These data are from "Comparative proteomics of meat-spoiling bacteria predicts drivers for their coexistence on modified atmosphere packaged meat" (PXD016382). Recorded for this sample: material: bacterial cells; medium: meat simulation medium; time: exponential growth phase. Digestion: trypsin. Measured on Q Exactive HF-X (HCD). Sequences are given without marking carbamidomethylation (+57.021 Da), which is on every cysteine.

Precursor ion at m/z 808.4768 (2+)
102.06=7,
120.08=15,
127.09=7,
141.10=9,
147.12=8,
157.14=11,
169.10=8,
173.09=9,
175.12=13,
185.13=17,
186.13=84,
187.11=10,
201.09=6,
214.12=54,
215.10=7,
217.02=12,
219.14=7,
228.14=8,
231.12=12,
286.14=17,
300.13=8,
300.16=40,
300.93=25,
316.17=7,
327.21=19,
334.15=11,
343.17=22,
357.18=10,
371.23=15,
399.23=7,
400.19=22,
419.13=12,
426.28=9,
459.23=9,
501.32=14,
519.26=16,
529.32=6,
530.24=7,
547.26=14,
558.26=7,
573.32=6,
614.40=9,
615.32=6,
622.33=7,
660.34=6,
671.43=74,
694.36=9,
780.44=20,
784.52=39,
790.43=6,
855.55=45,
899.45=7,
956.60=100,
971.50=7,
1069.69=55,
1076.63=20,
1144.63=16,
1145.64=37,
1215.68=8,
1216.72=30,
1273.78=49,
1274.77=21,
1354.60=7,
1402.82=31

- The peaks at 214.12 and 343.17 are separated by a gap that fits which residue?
  The interval measures 129.05 and matches glutamate (E), residue mass 129.04.

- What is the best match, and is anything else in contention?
  NVEGFITALGINIVR (0.99)

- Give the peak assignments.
  956.60 y9, 186.13 a2, 671.43 y6, 1069.69 y10, 214.12 b2, 1273.78 y12, 855.55 y8, 784.52 y7, 1402.82 y13, 343.17 b3, 400.19 b4, 327.21 internal-NIV, 286.14 internal-VEG, 185.13 internal-AL, 519.26 a5, 120.08 imm F, 547.26 b5, 501.32 y4, 175.12 y1, 334.15 internal-EGF, 157.14 internal-AL-CO, 614.40 y5, 173.09 internal-TA, 228.14 internal-IN, 530.24 b5-NH3, 102.06 imm E, 660.34 b6

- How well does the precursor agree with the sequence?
  We calculate m/z 808.4619, so the error is +18.4 ppm.